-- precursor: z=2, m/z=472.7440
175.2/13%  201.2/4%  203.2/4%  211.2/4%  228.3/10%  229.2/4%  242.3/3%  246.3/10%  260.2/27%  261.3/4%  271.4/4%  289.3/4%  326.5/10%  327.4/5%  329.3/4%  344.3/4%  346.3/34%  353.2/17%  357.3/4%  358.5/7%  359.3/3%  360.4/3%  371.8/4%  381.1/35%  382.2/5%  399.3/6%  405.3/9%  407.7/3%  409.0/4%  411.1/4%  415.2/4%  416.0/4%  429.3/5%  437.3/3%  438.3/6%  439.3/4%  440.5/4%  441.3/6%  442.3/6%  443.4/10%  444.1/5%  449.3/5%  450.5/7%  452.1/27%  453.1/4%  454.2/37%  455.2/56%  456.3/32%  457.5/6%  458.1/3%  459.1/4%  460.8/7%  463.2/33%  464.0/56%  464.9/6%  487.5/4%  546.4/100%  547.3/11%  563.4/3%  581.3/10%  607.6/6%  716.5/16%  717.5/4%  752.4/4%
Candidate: EVGIAEGNR [0.99]
Mods: none; Precursor error: +1.2 ppm; Matched intensity: 36%; Backbone bonds with an ion: 5 of 8; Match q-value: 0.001; Precursor neutral mass: 943.473 Da; Residues the ladder does not order: E1-V2, G3-I4, A5-E6
Labelled peaks: y1 175.2, a2 201.2, b2-H2O 211.2, y2 289.3, y3-NH3 329.3, y3 346.3, b4 399.3, precursor-H2O(2+) 464.0, y5 546.4, y5 M+1 547.3, b6-H2O 581.3, y7 716.5, y7 M+1 717.5, b8-H2O 752.4

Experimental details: In terms of species, the sample is from Magallana gigas. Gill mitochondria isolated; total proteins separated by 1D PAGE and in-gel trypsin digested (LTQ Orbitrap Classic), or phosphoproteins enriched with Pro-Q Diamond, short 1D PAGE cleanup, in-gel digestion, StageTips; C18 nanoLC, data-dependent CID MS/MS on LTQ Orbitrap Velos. Sample conditions: material: gill mitochondria. Enzymatic digestion was performed using trypsin. The fragments were produced by CID. Fragment m/z values are accurate only to about 0.5.